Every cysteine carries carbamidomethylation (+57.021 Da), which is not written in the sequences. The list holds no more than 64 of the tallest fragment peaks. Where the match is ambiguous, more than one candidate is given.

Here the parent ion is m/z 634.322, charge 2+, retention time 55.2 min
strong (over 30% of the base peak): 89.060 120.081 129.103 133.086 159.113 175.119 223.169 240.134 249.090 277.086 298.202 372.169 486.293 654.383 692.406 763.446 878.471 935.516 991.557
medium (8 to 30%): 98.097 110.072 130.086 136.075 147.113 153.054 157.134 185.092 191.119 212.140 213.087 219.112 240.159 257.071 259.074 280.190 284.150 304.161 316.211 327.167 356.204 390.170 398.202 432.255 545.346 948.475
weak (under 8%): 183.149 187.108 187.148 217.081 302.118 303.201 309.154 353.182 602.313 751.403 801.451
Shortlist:
1. M(ox)ELDAFLKER [0.99]
Mods: oxidation on M1
Formula: C55H90N14O18S
Intensity explained: 35%
Backbone bonds with an ion: 8 of 9
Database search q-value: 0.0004
Protein: ATP synthase subunit alpha, mitochondrial (ATPA, P92549)
Location: 493-502
Measured neutral mass: 1266.629 Da
Peak labels:
immonium F	120.08
y1	175.12
b2-CH4SO	213.09
a2	249.09
b2-H2O	259.07
b2	277.09
y2	304.16
b3	390.17
y3	432.26
y4	545.35
y5	692.41
y6	763.45
y7	878.47
y8	991.56

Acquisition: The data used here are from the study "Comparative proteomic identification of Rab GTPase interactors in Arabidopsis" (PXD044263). Source organism: Arabidopsis thaliana. Sample conditions: strain: Col-0; material: roots; treatment: naphthyl acetic acid; dose: 5 µM; time: 3 days after treatment (17 days growth); medium: 0.3x Murashige and Skoog, 1% sucrose, liquid; extract: anti-GFP co-immunoprecipitation of crosslinked microsomes. The protein sample was treated with trypsin for digestion. The measurements were made on Q Exactive.